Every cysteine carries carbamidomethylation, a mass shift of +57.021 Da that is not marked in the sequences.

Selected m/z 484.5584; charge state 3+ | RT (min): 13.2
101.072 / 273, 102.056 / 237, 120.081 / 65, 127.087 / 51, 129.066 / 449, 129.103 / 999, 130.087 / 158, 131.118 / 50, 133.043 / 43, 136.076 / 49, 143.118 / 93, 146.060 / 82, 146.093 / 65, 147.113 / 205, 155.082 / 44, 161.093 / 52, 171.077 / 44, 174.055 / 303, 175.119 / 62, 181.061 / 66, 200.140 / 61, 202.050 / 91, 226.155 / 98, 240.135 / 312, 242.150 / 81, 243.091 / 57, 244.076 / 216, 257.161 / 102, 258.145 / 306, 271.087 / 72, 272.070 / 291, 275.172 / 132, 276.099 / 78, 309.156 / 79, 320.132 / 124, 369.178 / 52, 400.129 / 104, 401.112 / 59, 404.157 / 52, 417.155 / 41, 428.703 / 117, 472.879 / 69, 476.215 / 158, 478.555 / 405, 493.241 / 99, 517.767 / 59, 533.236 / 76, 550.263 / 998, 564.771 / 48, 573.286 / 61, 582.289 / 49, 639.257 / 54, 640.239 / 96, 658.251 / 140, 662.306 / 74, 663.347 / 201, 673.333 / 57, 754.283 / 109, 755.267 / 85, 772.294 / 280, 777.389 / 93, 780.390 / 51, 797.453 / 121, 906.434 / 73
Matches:
  QCEKENLGW(diox)QK, probability 90%
Formula: C60H94N18O22S; Mass error: +1.6 ppm; Bond coverage: 10 of 10; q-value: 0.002; Protein match: Desmoplakin (DSP, P15924); Position in protein: 1147-1157; Observed mass: 1450.653 Da
Assignments: y1 (147.113), y2 (275.172), y3 (493.241), y4 (550.263), y5 (663.347), y6 (777.389), y7 (906.434), y8 2+ (517.767), y9 2+ (582.289), y10 2+ (662.306), y1-H2O (129.103), y1-NH3 (130.087), y2-H2O (257.161), y2-NH3 (258.145), y3-NH3 (476.215), y4-NH3 (533.236), y9-H2O 2+ (573.286), b2-H2O (271.087), b2-NH3 (272.070), b3-H2O (400.129), b3-NH3 (401.112), b5-NH3 (658.251), b6-NH3 (772.294), a1 (101.072), parent-H2O 3+ (478.555), int(GW(diox)) (276.099), int(GW(diox)Q) (404.157), imm(E) (102.056), imm(C(cam)) (133.043)

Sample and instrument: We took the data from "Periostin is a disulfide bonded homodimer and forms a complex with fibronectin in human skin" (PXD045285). The specimen is from Homo sapiens. Sample conditions: material: skin; fraction: lower gel band. The digest was prepared with trypsin. Spectra were acquired by HCD fragmentation; the instrument was Orbitrap Eclipse.